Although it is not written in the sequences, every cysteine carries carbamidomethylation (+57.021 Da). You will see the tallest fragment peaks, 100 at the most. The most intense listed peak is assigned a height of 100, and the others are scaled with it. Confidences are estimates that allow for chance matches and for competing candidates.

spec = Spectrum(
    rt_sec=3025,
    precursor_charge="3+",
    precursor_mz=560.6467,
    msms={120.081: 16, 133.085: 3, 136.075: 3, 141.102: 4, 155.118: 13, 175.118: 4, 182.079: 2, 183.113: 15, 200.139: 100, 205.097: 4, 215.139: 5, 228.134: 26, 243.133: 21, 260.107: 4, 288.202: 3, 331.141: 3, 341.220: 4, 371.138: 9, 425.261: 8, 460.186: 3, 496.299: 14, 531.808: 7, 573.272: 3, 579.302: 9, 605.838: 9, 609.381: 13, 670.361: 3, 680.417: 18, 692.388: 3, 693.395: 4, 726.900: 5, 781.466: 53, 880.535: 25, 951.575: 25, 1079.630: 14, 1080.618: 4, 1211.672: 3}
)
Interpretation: NIIEMQAVTALAHLR
Estimated probability: 0.99
Chemical formula: C73H126N22O21S; Explained intensity: 79%; Bonds covered: 13 of 14; Protein: Nucleolar GTP-binding protein 1 (NEZAVI_LOCUS12353, A0A9P0HLA3); Taxon: Nezara viridula
Labelled peaks: 175.118 = y_1 +R, 288.202 = y_2 +L, 425.261 = y_3 +H, 496.299 = y_4 +A, 609.381 = y_5 +L, 680.417 = y_6 +A, 781.466 = y_7 +T, 880.535 = y_8 +V, 951.575 = y_9 +A, 1079.630 = y_10 +Q, 605.838 = y_11++ +M, 670.361 = y_12++ +E, 726.900 = y_13++ +I, 228.134 = b_2 +NI, 341.220 = b_3 +I, 531.808 = y_10-NH3++, 200.139 = a_2, 215.139 = int(IE-CO), 243.133 = int(IE), 260.107 = int(MQ), 331.141 = int(MQA), 460.186 = int(EMQA)

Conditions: Organism of origin: Nezara viridula. Recorded for this sample: material: salivary glands; sex and stage: mature female; extract: soluble protein extract, trypsin digest. Enzyme used for proteolysis: trypsin. Analysis was carried out on Q Exactive Plus.